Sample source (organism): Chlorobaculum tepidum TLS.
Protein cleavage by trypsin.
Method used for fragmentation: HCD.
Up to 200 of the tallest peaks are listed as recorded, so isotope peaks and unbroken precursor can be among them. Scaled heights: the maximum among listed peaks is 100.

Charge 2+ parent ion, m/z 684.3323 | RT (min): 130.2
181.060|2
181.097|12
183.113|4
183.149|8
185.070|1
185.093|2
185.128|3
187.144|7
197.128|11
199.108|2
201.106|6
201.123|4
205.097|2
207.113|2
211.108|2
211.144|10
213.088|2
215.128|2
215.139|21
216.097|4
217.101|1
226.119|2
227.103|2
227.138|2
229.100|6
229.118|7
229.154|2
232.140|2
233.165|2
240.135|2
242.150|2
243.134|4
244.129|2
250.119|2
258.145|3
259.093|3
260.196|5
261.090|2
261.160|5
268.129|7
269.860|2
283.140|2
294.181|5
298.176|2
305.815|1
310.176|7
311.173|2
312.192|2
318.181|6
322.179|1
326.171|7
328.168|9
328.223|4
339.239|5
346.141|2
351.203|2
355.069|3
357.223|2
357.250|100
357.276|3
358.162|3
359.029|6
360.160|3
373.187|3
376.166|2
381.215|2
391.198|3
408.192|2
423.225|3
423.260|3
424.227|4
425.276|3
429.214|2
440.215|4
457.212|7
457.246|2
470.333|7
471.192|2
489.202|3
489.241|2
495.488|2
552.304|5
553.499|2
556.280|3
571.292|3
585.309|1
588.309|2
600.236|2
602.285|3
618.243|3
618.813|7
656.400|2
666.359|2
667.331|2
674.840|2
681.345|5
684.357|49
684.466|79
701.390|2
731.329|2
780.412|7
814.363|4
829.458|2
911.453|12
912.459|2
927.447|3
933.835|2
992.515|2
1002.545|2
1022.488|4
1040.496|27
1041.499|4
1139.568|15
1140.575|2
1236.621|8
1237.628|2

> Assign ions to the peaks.
a2 at 201.106, b2 at 229.100, y2 at 310.176, internal-PVE at 326.171, b3 at 328.168, internal-VEE at 358.162, internal-VEM at 360.160, y3 at 423.260, a4 at 429.214, b4 at 457.212, internal-EMVE at 489.202, y4 at 552.304, internal-PVEMV at 556.280, y10²⁺ at 618.813, y5 at 681.345, y6 at 780.412, y7 at 911.453, y7 isotope at 912.459, y8-H2O at 1022.488, y8 at 1040.496, y8 isotope at 1041.499, y9 at 1139.568, y9 isotope at 1140.575, y10 at 1236.621, y10 isotope at 1237.628

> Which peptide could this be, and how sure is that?
MPVEMVEELYK
Match confidence: confident